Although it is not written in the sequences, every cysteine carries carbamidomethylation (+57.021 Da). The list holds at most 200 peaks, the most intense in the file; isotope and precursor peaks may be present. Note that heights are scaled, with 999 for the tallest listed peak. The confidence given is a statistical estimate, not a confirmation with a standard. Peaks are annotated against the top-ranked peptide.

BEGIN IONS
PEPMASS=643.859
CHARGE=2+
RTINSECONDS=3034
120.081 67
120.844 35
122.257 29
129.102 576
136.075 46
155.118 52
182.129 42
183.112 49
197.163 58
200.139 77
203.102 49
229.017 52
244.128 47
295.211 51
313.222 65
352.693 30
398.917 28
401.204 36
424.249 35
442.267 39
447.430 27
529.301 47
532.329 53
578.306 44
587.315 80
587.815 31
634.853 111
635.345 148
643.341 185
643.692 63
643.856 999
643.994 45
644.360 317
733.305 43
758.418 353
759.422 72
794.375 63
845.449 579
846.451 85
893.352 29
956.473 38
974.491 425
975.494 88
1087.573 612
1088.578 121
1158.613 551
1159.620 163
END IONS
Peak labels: y4 = 532.329, y6 = 758.418, y7 = 845.449, y8 = 974.491, y9 = 1087.573, y10 = 1158.613, b2 = 200.139, b3 = 313.222, b4 = 442.267, b5 = 529.301, b10^2 = 578.306, y8-H2O = 956.473, b2-H2O = 182.129, b2-NH3 = 183.112, b3-H2O = 295.211, b4-H2O = 424.249, p-H2O^2 = 634.853, p-NH3^2 = 635.345, p^2 = 643.856, int(ALES) = 401.204, immonium F = 120.081, p^2+i = 644.360, y6+i = 759.422, y7+i = 846.451, y8+i = 975.494, y9+i = 1088.578, y10+i = 1159.620
Assignment: KALESPERPFL
Conf.: 99%
Chemical formula: C59H95N15O17 | Explained intensity: 77% | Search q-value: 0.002 | From protein: Phosphoglycerate kinase 1 (PGK1, P00558) | Protein's organism: Homo sapiens | Peptide ends: one end was not made by the enzyme | Stretches of unproven order: P6-E7, R8-F10

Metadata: Source organism: Homo sapiens. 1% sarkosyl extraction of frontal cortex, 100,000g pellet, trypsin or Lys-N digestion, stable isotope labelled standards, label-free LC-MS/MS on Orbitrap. The sample: material: frontal cortex; clinical group: Alzheimer's disease. The peptides come from proteins digested with Lys-N. Spectra from Orbitrap Eclipse, fragmentation method HCD.